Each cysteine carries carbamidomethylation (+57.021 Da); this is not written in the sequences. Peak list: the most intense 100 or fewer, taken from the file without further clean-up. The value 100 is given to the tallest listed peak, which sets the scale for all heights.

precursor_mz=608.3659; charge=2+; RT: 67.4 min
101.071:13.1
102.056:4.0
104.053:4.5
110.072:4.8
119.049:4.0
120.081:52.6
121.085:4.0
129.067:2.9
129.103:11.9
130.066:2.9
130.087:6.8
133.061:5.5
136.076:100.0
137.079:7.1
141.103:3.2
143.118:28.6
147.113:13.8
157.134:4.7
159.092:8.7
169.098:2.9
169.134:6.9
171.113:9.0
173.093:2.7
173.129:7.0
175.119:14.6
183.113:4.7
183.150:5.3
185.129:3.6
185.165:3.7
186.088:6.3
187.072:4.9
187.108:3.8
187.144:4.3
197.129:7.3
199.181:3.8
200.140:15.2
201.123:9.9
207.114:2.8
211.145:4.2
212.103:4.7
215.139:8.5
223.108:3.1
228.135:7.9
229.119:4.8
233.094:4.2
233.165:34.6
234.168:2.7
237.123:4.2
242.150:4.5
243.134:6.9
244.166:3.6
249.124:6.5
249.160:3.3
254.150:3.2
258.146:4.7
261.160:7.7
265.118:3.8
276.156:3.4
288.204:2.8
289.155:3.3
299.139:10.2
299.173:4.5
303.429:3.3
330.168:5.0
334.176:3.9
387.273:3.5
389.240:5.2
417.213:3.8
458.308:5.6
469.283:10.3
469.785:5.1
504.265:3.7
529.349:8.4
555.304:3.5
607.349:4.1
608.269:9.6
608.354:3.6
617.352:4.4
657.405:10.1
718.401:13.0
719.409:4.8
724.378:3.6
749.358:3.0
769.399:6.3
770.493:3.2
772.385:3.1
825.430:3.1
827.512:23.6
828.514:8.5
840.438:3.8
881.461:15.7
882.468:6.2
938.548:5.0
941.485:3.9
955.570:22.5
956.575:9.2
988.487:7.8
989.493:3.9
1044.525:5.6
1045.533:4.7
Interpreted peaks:
* 175.119 = y1 +R
* 387.273 = y3 +LV
* 458.308 = y4 +A
* 529.349 = y5 +A
* 657.405 = y6 +Q
* 770.493 = y7 +L
* 827.512 = y8 +G
* 955.570 = y9 +Q
* 261.160 = b2 +FI
* 938.548 = y9-17
* 233.165 = a2
* 299.173 = internal IQG
* 101.071 = Q immonium
* 120.081 = F immonium
* 121.085 = F immonium iso1
* 234.168 = a2 iso1
* 828.514 = y8 iso1
* 956.575 = y9 iso1
Interpretation: FIQGLQAALVR (prob. 99%)
Chemical formula: C56H94N16O14
Calculated mass: 1214.7135 Da
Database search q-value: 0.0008
Order not shown by the fragments: F1-I2, L9-V10

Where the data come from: The sample was digested using trypsin. Which fragmentation method? HCD.